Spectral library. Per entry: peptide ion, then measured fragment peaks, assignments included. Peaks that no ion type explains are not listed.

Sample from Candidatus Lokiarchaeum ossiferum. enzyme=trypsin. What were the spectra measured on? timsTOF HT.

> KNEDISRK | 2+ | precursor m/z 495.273
> 422.222 (9%) [b7 2+]
> 422.709 (7%) [y7-NH3 2+]
> 431.223 (35%) [y7 2+]
> 486.275 (4%) [parent-H2O 2+]
> 486.761 (51%) [parent-NH3 2+]
> 487.210 (8%) [b4]
> 503.329 (13%) [y4]
> 572.304 (3%) [a5]
> 600.288 (5%) [b5]
> 601.333 (5%) [y5-NH3]
> 618.355 (11%) [y5]
> 729.380 (4%) [y6-H2O]
> 747.401 (44%) [y6]
> 826.401 (2%) [b7-NH3]
> 843.431 (5%) [b7]
> 844.411 (7%) [y7-NH3]
> 861.440 (100%) [y7]
ID confidence: 0.99